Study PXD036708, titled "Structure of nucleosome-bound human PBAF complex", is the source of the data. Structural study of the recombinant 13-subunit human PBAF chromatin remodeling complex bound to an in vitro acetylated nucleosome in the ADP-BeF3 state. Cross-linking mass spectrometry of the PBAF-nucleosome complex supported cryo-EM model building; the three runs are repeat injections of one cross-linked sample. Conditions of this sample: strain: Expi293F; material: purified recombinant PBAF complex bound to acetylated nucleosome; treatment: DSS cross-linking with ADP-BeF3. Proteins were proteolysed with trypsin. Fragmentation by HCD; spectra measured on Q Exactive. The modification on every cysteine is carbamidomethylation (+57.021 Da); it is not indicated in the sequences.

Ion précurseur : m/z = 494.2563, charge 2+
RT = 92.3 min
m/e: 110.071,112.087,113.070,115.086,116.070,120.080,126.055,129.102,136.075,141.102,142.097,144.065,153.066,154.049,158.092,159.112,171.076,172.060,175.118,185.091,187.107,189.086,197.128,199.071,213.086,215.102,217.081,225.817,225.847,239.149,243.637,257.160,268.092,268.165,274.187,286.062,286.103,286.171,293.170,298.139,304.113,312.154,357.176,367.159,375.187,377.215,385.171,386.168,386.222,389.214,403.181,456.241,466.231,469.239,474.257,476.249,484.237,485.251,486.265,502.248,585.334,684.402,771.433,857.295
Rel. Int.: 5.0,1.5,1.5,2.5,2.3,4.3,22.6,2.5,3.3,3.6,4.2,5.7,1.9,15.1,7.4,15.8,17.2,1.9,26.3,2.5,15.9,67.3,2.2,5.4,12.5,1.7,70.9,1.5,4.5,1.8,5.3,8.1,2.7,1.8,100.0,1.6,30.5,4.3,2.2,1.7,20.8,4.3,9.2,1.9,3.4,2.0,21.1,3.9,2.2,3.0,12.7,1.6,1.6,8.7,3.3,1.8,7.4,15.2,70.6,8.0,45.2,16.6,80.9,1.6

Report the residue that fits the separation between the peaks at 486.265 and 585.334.
Peak-to-peak difference 99.069; matches valine (V), residue mass 99.068.

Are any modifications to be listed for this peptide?
No modifications to list.

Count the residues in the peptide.
A total of 9 residues.

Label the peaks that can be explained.
112.09 -> imm(R-NH3), 158.09 -> y(1)-NH3, 159.11 -> int. SV-CO, 175.12 -> y(1), 185.09 -> int. PD-CO, 187.11 -> int. SV, 189.09 -> a(2), 197.13 -> int. VP, 199.07 -> b(2)-H2O, 213.09 -> int. PD, 215.10 -> int. DV, 217.08 -> b(2), 243.64 -> y(4)++, 257.16 -> y(2)-NH3, 274.19 -> y(2), 286.10 -> b(3)-H2O, 293.17 -> y(5)++, 304.11 -> b(3), 312.15 -> int. VPD, 375.19 -> a(4), 377.22 -> y(7)-H2O++, 385.17 -> b(4)-H2O, 386.22 -> y(7)++, 389.21 -> y(3), 403.18 -> b(4), 469.24 -> y(4)-NH3, 474.26 -> a(5), 484.24 -> b(5)-H2O, 485.25 -> p-H2O++, 486.27 -> y(4), 502.25 -> b(5), 585.33 -> y(5), 684.40 -> y(6), 771.43 -> y(7)

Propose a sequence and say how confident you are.
SESVVPDVR - 99%